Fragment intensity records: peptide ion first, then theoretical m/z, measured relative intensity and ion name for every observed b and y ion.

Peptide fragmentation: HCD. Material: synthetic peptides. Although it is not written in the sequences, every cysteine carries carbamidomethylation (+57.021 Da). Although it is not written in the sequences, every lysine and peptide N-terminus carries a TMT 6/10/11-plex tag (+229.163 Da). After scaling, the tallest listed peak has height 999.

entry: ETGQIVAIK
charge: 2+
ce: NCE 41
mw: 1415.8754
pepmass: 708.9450
359.213,450 [b1]
376.276,579 [y1]
460.260,170 [b2]
489.360,270 [y2]
517.282,230 [b3]
560.397,370 [y3]
645.341,999 [b4]
659.465,240 [y4]
758.425,500 [b5]
772.549,80 [y5]
857.493,350 [b6]
928.530,250 [b7]
957.629,30 [y7]
1041.614,60 [b8]
1058.677,40 [y8]

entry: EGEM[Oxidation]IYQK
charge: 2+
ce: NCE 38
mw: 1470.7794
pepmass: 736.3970
359.213,819 [b1]
376.276,999 [y1]
416.234,250 [b2]
504.334,659 [y2]
545.277,899 [b3]
667.398,959 [y3]
692.312,230 [b4]
780.482,310 [y4]
805.396,140 [b5]
927.517,50 [y5]
968.460,110 [b6]
1096.518,70 [b7]
1113.581,60 [y7]

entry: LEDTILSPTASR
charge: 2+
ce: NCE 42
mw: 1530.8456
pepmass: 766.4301
175.119,999 [y1]
262.151,200 [y2]
333.188,180 [y3]
343.254,589 [b1]
434.236,40 [y4]
472.297,320 [b2]
531.289,260 [y5]
587.324,839 [b3]
618.321,180 [y6]
688.371,649 [b4]
731.405,140 [y7]
801.456,480 [b5]
844.489,80 [y8]
914.540,210 [b6]
945.536,430 [y9]
1001.572,110 [b7]
1060.563,100 [y10]
1189.606,70 [y11]

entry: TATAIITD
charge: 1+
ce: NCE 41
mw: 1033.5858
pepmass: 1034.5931
235.092,30 [y2]
331.218,360 [b1]
402.255,400 [b2]
503.303,999 [b3]
574.340,879 [b4]
687.424,190 [b5]
800.508,30 [b6]

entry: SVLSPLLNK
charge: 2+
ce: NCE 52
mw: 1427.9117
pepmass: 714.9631
317.202,999 [b1]
376.276,140 [y1]
416.271,559 [b2]
490.319,110 [y2]
529.355,230 [b3]
603.403,60 [y3]
616.387,130 [b4]
716.487,10 [y4]
813.540,20 [y5]
826.524,10 [b6]

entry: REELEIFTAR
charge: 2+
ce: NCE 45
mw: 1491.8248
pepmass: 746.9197
175.119,999 [y1]
246.156,100 [y2]
347.204,70 [y3]
386.271,170 [b1]
443.745,669 [b5 2+]
494.272,70 [y4]
500.287,110 [b6 2+]
515.314,70 [b2]
607.356,160 [y5]
644.357,170 [b3]
736.399,40 [y6]
757.441,110 [b4]
849.483,100 [y7]
886.483,490 [b5]
978.525,90 [y8]
999.567,90 [b6]
1107.568,110 [y9]

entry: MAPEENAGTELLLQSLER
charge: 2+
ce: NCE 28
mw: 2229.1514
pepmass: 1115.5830
175.119,210 [y1]
361.211,450 [b1]
432.248,999 [b2]
504.278,120 [y4]
632.336,120 [y5]
658.343,140 [b4]
745.420,90 [y6]
787.386,200 [b5]
858.504,70 [y7]
899.963,70 [y16 2+]
901.429,110 [b6]
935.481,120 [y17 2+]
971.588,130 [y8]
972.466,100 [b7]
1258.700,110 [y11]
1259.578,80 [b10]
1329.737,80 [y12]
1372.662,60 [b11]
1443.780,100 [y13]
1485.746,90 [b12]
1572.823,70 [y14]
1598.830,30 [b13]
1798.918,180 [y16]
1869.955,90 [y17]